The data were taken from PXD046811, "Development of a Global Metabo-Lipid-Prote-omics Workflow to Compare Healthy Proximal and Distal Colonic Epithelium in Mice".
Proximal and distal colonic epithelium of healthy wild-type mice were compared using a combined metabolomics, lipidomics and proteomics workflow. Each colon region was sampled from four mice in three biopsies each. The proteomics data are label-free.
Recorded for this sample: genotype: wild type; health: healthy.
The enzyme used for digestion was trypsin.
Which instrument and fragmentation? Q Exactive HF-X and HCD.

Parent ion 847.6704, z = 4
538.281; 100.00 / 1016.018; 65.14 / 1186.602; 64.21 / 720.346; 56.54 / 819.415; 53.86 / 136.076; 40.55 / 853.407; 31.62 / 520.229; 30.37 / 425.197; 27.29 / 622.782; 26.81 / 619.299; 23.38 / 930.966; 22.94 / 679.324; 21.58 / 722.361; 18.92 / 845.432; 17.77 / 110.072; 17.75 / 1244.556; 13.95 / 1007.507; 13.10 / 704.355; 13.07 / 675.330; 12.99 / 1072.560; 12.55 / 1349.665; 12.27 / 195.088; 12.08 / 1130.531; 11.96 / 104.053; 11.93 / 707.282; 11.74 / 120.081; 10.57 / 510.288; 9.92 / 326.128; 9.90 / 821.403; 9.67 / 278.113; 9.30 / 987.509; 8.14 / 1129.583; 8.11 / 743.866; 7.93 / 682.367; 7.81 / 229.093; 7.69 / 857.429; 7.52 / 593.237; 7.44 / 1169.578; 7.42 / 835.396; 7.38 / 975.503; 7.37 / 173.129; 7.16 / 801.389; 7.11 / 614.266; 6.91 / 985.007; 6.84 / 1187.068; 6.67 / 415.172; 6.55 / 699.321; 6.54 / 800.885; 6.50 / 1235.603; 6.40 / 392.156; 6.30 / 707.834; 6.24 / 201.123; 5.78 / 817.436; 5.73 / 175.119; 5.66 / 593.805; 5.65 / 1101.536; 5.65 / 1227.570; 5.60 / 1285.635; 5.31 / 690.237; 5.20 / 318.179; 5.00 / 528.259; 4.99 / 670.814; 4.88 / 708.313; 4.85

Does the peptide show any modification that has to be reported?
Yes, it is modified: carbamidomethylation on C28.

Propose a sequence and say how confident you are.
HGMVIPSMYNNLGLFINHYPNGVVTVNC(cam)AR - high, 99%

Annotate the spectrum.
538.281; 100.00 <b5> / 1016.018; 65.14 <y18^2> / 1186.602; 64.21 <y11> / 720.346; 56.54 <y6> / 819.415; 53.86 <y7> / 136.076; 40.55 <imm. Y> / 853.407; 31.62 <b8> / 520.229; 30.37 <y4> / 425.197; 27.29 <b4> / 622.782; 26.81 <b11^2> / 619.299; 23.38 <y5> / 930.966; 22.94 <y16^2> / 679.324; 21.58 <b12^2> / 722.361; 18.92 <b7> / 845.432; 17.77 <unassigned> / 110.072; 17.75 <imm. H> / 1244.556; 13.95 <b11> / 1007.507; 13.10 <y18-NH3^2> / 704.355; 13.07 <b7-H2O> / 675.330; 12.99 <y12^2> / 1072.560; 12.55 <y19^2> / 1349.665; 12.27 <y12> / 195.088; 12.08 <b2> / 1130.531; 11.96 <unassigned> / 104.053; 11.93 <imm. M> / 707.282; 11.74 <int PSMYNN> / 120.081; 10.57 <imm. F> / 510.288; 9.92 <a5> / 326.128; 9.90 <b3> / 821.403; 9.67 <unassigned> / 278.113; 9.30 <int YN> / 987.509; 8.14 <y17^2> / 1129.583; 8.11 <y20^2> / 743.866; 7.93 <y13^2> / 682.367; 7.81 <unassigned> / 229.093; 7.69 <int NN> / 857.429; 7.52 <y15^2> / 593.237; 7.44 <int PSMYN> / 1169.578; 7.42 <y11-NH3> / 835.396; 7.38 <b8-H2O> / 975.503; 7.37 <y9> / 173.129; 7.16 <int VT-CO> / 801.389; 7.11 <y14^2 isotope> / 614.266; 6.91 <b11-NH3^2> / 985.007; 6.84 <unassigned> / 1187.068; 6.67 <unassigned> / 415.172; 6.55 <int NHY> / 699.321; 6.54 <b13-NH3^2> / 800.885; 6.50 <y14^2> / 1235.603; 6.40 <b22^2> / 392.156; 6.30 <int YNN> / 707.834; 6.24 <b13^2> / 201.123; 5.78 <int VT> / 817.436; 5.73 <unassigned> / 175.119; 5.66 <y1> / 593.805; 5.65 <y11^2> / 1101.536; 5.65 <b19^2> / 1227.570; 5.60 <unassigned> / 1285.635; 5.31 <unassigned> / 690.237; 5.20 <unassigned> / 318.179; 5.00 <int GLF> / 528.259; 4.99 <int INHY> / 670.814; 4.88 <b12-NH3^2> / 708.313; 4.85 <unassigned>

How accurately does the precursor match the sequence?
Calculation gives m/z 847.6691, hence an error of +1.5 ppm.

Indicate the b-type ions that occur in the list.
b2, b3, b4, b5, b7, b8, b11, b12, b13, b19 and b22.

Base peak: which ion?
m/z 538.281, ion b5, the first 5 residues (HGMVI), charge 1+.

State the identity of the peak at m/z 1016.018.
Assignment for m/z 1016.018: y18^2, i.e. the last 18 residues (GLFINHYPNGVVTVNCAR), charge 2+.